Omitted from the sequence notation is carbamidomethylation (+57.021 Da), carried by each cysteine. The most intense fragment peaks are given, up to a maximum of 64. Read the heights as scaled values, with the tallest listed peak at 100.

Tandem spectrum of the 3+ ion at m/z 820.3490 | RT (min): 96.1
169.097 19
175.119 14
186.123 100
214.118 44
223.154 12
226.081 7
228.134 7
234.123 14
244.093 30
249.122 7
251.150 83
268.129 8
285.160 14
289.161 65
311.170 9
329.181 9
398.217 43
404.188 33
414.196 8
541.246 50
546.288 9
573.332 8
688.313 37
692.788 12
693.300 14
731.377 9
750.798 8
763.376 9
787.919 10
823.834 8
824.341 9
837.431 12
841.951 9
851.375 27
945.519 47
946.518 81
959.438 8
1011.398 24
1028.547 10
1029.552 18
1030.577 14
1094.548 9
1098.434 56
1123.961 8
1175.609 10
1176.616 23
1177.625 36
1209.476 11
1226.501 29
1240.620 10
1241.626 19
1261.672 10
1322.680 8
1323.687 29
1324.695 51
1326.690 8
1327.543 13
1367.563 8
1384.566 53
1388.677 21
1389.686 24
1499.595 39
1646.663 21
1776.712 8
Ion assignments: 175.119 (y1), 289.161 (y3), 404.188 (y4), 541.246 (y5), 688.313 (y6), 851.375 (y7), 1011.398 (y8), 1098.434 (y9), 1226.501 (y10), 1327.543 (y11), 1384.566 (y12), 692.788 (y12 2+), 1499.595 (y13), 1646.663 (y14), 823.834 (y14 2+), 214.118 (b2), 1209.476 (y10-NH3), 268.129 (b3-NH3), 186.123 (a2), 226.081 (internal NE-H2O), 228.134 (internal LN), 244.093 (internal NE), 414.196 (internal GLNE), 824.341 (y14 2+ iso1)
ID: NVADGLNEFDGTQSCYFHDGGR
How sure: 99%
Theoretical neutral mass: 2458.0244 Da | Protein match: 1,4-alpha-glucan branching enzyme (MEDL_23370, A0A8S3RKR2) | Position in protein: 283-304 | Taxon: Mytilus edulis | Order not fixed by the main ion series: N1-V2, A3-E8

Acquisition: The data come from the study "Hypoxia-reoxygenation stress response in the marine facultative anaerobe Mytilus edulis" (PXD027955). Sample source (organism): Mytilus edulis. The sample: material: digestive gland mitochondria; extract: phosphoprotein enrichment; treatment: hypoxia-reoxygenation (10 min anoxia, 15 min reoxygenation). Digest: trypsin. What were the spectra measured on? Q Exactive.